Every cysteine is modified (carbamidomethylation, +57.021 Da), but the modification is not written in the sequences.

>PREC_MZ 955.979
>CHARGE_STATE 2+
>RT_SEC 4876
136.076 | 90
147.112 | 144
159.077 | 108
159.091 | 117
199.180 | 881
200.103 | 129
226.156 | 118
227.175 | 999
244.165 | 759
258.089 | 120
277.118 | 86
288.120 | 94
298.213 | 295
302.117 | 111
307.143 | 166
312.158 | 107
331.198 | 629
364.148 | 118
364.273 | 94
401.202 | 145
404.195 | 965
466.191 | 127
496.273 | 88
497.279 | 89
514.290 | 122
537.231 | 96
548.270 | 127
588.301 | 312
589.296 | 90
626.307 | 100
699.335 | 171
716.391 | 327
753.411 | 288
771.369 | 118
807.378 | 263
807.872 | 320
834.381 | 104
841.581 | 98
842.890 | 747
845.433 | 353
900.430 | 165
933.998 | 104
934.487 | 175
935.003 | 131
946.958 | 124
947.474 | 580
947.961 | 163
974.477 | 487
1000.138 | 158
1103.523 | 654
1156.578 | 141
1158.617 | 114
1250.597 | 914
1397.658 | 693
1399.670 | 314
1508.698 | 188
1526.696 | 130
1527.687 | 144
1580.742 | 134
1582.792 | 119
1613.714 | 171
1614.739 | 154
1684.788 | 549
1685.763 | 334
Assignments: 147.112 y(1) | 244.165 y(2) | 331.198 y(3) | 588.301 y(5) | 716.391 y(6) | 845.433 y(7) | 974.477 y(8) | 1103.523 y(9) | 1250.597 y(10) | 1397.658 y(11) | 699.335 y(11) 2+ | 1526.696 y(12) | 1613.714 y(13) | 807.378 y(13) 2+ | 1684.788 y(14) | 842.890 y(14) 2+ | 227.175 b(2) | 298.213 b(3) | 514.290 b(5) | 1580.742 b(13) | 834.381 b(14) 2+ | 226.156 y(2)-H2O | 1508.698 y(12)-H2O | 496.273 b(5)-H2O | 199.180 a(2) | 946.958 precursor-H2O 2+ | 947.474 precursor-NH3 2+ | 159.077 internal-AS | 277.118 internal-EF | 288.120 internal-ASE | 364.148 internal-SEF | 401.202 internal-LASE | 807.872 y(13) 2+ M+1 | 1527.687 y(12) M+1
Potential peptides:
1. ILASEFFEEEKQESPK (0.99)
Molecular formula: C86H131N19O30
Cleavages seen: 13 of 15
Organism: Homo sapiens
Neutral mass: 1909.943 Da
Stretches of unproven order: Q12-E13

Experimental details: Sampled organism(s): Homo sapiens. Spectra were acquired by HCD fragmentation.